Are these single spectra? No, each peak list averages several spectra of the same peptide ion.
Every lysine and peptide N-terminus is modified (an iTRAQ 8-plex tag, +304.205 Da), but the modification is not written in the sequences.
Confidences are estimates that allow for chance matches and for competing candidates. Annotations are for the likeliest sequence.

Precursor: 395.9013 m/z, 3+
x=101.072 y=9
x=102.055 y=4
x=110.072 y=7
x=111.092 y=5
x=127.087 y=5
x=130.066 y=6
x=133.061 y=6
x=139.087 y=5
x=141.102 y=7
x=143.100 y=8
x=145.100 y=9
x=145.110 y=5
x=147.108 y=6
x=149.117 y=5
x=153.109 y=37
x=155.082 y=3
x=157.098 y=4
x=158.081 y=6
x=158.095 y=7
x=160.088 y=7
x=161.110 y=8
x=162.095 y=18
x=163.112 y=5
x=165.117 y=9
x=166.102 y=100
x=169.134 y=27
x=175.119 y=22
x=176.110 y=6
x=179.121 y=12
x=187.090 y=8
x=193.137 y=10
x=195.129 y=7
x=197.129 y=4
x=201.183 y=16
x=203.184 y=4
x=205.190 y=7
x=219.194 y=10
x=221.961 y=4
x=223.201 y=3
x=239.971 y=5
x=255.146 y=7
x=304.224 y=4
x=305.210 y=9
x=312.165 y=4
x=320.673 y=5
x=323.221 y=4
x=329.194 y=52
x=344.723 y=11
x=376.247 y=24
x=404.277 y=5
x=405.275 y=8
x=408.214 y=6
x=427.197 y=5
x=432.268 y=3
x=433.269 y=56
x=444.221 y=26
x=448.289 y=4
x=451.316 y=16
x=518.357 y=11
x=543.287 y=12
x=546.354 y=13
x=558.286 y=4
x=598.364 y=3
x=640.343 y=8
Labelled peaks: y1 +R = 175.119, y3 +GP = 329.194, y4 +N(+0.98) = 444.221, y5 +V = 543.287, y6 +P = 640.343, y6 2+ = 320.673, b1 +A = 376.247, b2 +G = 433.269, b3 +L = 546.354, y1-NH3 = 158.095, y2-NH3 = 255.146, y3-NH3 = 312.165, y4-NH3 = 427.197, a2 = 405.275, a3 = 518.357, intact tag = 305.210
Matches:
#1 AGLPVN(+0.98)GPR - very high
Molecular formula: C45[13C]7H88N15[15N]O15; Calculated monoisotopic mass: 1184.6820 Da; Matched intensity: 37%; Cleavages seen: 7 of 8; Protein match: 3-dehydroquinate synthase (aroB, P07639); Residues: 300-308; Taxon: Escherichia coli

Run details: Species sampled: Escherichia coli. Fragmentation technique: HCD.